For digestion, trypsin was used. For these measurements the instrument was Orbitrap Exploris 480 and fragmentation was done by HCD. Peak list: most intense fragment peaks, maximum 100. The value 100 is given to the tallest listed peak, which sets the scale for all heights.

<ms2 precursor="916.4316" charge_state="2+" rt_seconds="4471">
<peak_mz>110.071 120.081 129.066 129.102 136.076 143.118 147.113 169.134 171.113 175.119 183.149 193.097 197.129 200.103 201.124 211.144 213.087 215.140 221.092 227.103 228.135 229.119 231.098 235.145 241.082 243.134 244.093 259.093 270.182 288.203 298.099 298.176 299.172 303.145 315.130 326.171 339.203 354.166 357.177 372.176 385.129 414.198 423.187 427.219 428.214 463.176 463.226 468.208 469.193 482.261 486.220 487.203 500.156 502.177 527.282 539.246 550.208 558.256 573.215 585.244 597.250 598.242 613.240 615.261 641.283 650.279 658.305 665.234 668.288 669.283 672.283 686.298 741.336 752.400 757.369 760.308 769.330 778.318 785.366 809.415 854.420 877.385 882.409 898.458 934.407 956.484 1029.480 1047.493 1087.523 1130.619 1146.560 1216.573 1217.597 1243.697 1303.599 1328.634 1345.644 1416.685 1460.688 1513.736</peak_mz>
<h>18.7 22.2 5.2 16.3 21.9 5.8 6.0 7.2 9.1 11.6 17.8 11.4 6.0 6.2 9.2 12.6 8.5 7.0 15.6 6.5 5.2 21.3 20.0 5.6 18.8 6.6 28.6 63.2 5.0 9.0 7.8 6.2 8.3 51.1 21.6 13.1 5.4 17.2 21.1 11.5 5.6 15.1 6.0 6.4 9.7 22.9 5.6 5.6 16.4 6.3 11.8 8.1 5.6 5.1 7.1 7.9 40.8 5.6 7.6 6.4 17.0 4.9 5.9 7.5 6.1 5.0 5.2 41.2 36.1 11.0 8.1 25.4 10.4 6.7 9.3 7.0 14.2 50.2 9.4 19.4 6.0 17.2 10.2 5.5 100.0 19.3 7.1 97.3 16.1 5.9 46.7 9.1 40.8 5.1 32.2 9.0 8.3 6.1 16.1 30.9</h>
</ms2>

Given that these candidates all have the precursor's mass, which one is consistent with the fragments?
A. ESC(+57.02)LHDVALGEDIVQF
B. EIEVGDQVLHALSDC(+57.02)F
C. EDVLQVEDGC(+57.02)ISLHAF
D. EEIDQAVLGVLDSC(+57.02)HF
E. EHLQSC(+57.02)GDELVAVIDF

The answer is EEIDQAVLGVLDSC(+57.02)HF, option D.

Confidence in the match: confident, 99%
Fragment assignments: 110.071 is immonium H, 120.081 is immonium F, 143.118 is int(AV-CO), 171.113 is int(AV), 200.103 is int(QA), 201.124 is int(ID-CO), 215.140 is int(EI-CO), 229.119 is int(ID), 231.098 is a_2, 241.082 is b_2-H2O, 243.134 is int(EI), 244.093 is int(DQ), 259.093 is b_2, 270.182 is int(VLG), 298.099 is int(C(+57.02)H), 299.172 is int(QAV), 303.145 is y_2, 315.130 is int(DQA), 354.166 is b_3-H2O, 357.177 is int(IDQ), 372.176 is b_3, 385.129 is int(SC(+57.02)H), 414.198 is int(DQAV), 428.214 is int(IDQA), 463.176 is y_3, 469.193 is b_4-H2O, 486.220 is int(EIDQ), 487.203 is b_4, 500.156 is int(DSC(+57.02)H), 550.208 is y_4, 597.250 is b_5-H2O, 615.261 is b_5, 658.305 is a_6, 665.234 is y_5, 668.288 is b_6-H2O, 686.298 is b_6, 757.369 is a_7, 760.308 is y_6-H2O, 778.318 is y_6, 785.366 is b_7, 877.385 is y_7, 898.458 is b_8, 934.407 is y_8, 1029.480 is y_9-H2O, 1047.493 is y_9, 1146.560 is y_10, 1217.597 is y_11, 1328.634 is y_12-NH3, 1345.644 is y_12, 1460.688 is y_13